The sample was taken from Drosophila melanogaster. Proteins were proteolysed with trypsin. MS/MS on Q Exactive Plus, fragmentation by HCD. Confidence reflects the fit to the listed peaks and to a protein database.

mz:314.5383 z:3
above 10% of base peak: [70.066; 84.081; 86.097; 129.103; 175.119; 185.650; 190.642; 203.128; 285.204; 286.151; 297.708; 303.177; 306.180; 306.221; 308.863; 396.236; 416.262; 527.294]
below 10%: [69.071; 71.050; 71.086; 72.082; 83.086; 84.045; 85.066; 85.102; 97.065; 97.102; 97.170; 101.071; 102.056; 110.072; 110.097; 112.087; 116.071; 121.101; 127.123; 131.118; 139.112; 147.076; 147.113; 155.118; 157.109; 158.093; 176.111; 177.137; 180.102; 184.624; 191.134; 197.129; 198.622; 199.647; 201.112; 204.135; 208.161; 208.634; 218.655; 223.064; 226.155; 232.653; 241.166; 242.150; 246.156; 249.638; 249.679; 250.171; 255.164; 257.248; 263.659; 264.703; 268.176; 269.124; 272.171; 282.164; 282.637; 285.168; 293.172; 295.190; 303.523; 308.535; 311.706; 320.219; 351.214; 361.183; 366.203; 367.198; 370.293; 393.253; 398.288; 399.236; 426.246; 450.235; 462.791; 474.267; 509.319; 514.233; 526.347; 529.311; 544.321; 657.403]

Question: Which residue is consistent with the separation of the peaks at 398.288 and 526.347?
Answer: The match is glutamine (Q): gap 128.059, residue mass 128.059.

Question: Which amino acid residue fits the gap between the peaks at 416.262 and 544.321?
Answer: The observed gap, 128.059, agrees with the residue mass of glutamine (Q), 128.059.

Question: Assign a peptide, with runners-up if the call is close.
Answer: RKLQIQR (99%)

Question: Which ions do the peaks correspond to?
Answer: y1 at 175.119, y2 at 303.177, y3 at 416.262, y3++ at 208.634, y4 at 544.321, y5 at 657.403, y6++ at 393.253, b2 at 285.204, b3 at 398.288, b3++ at 199.647, b4 at 526.347, b5++ at 320.219, y1-H2O at 157.109, y1-NH3 at 158.093, y2-H2O at 285.168, y2-NH3 at 286.151, y3-NH3 at 399.236, y4-NH3 at 527.294, b2-NH3 at 268.176, b3-H2O++ at 190.642, b3-NH3++ at 191.134, b4-NH3 at 509.319, b4-NH3++ at 255.164, b5-NH3++ at 311.706, a3 at 370.293, p-H2O+++ at 308.535, p-NH3+++ at 308.863, int LQ at 242.150, Imm-Q-NH3 at 84.045, Imm-K-NH3 at 84.081, Imm-L/I at 86.097, Imm-Q at 101.071, Imm-R-NH3 at 112.087

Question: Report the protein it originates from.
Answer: E3 SUMO-protein ligase RanBP2 (Nup358, A0A0B4K7J2), residues 556 to 562.